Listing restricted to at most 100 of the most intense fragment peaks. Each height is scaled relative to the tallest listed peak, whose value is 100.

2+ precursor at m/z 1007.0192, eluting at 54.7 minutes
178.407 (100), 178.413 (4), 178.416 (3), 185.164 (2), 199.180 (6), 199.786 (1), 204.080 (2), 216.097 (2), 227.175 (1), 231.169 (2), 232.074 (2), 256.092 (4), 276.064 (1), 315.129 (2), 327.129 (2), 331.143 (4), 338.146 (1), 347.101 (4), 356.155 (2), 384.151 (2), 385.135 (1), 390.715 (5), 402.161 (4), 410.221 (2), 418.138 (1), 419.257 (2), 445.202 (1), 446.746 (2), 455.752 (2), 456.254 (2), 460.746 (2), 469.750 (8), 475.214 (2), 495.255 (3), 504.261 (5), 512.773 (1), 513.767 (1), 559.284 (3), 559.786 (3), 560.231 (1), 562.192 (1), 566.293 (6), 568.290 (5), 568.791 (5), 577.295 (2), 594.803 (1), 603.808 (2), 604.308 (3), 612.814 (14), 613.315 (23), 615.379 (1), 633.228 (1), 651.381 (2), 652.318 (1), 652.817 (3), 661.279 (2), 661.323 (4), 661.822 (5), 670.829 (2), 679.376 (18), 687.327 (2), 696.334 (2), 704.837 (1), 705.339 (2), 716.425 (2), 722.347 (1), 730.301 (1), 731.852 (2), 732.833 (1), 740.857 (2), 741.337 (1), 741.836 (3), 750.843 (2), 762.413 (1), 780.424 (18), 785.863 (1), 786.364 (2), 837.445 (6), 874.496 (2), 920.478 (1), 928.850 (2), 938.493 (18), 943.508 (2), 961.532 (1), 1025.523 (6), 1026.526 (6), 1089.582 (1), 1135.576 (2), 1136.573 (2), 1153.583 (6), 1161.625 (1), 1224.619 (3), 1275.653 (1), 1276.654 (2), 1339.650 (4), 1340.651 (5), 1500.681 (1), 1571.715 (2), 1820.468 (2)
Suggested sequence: [TMTpro]-NM[Oxidation]ITGTSQADC[Carbamidomethyl]AVLIV
Confidence: 99%
Other contenders: -
Precursor error: -0.2 ppm; Order not fixed by the main ion series: C11-L14, I15-V16
Fragment assignments: b6 at 938.493; b4 at 780.424; b3 at 679.376; b5 at 837.445; b7 isotope at 1026.526; b7 at 1025.523; b2 at 566.293; b8 at 1153.583; b10 isotope at 1340.651; int(ADC[Carbamidomethyl]) at 347.101; int(SQAD) at 402.161; int(C[Carbamidomethyl]AV) at 331.143; b10 at 1339.650; b9 at 1224.619; int(QAD) at 315.129; a3 at 651.381; y2 at 231.169; b4-CH4SO at 716.425; b10-CH4SO isotope at 1276.654; b1 at 419.257; b8-H2O at 1135.576; b6-CH4SO at 874.496; b8-CH4SO at 1089.582; b6-H2O at 920.478; b3-CH4SO at 615.379; b10-CH4SO at 1275.653; b7-CH4SO at 961.532; b4-H2O at 762.413; int(ADC[Carbamidomethyl]A) at 418.138

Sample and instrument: Biological source: Homo sapiens. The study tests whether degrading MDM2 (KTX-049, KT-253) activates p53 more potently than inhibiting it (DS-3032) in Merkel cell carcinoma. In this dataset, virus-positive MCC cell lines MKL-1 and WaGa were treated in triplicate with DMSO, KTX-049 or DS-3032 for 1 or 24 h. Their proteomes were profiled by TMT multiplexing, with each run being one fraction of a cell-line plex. Digest: trypsin. Mass spectrometer Orbitrap Fusion Lumos, fragmentation HCD.